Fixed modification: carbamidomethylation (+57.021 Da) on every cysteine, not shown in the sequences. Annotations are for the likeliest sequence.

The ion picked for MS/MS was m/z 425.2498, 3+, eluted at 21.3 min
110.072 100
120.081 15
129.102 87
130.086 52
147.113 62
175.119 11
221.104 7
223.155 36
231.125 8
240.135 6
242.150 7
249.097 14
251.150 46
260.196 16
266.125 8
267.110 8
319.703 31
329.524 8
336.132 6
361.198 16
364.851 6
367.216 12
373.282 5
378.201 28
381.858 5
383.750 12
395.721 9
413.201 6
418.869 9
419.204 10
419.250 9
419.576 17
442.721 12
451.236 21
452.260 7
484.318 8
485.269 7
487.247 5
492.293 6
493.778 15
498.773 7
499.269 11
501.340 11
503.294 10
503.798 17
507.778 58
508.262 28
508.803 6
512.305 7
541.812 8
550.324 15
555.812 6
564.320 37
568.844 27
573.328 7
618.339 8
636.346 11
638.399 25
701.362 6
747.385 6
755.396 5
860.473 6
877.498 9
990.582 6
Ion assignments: {"147.11": "y1 +K", "260.20": "y2 +L", "373.28": "y3 +L", "501.34": "y4 +Q", "638.40": "y5 +H", "319.70": "y5++", "383.75": "y6++ +K", "512.31": "y8++ +QE", "568.84": "y9++ +L", "251.15": "b2 +HL", "636.35": "b5 +QEK", "451.24": "b7++ +HQ", "507.78": "b8++ +L", "564.32": "b9++ +L", "129.10": "y1-H2O", "130.09": "y1-NH3", "484.32": "y4-NH3", "503.29": "y8-H2O++", "361.20": "b3-H2O", "618.34": "b5-H2O", "755.40": "b6-H2O", "378.20": "b6-H2O++", "442.72": "b7-NH3++", "498.77": "b8-H2O++", "499.27": "b8-NH3++", "555.81": "b9-NH3++", "223.16": "a2", "419.25": "precursor-H2O+++", "419.58": "precursor-NH3+++", "242.15": "internal LQ", "266.13": "internal HQ", "492.29": "internal HQLL", "110.07": "H immonium"}
Interpretation: HLQEKHQLLK, probability 99%
Modified residues: none
Elemental formula: C57H96N18O15
Matched intensity: 74%
Precursor neutral mass: 1272.728 Da
Residues the ladder does not order: Q3-E4

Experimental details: This sample is of Homo sapiens origin. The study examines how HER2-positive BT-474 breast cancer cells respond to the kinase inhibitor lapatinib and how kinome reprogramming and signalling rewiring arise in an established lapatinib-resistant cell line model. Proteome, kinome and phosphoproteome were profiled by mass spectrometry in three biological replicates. Sample conditions: material: cultured breast cancer cells. Proteolytic enzyme: trypsin. Fragmentation technique: HCD.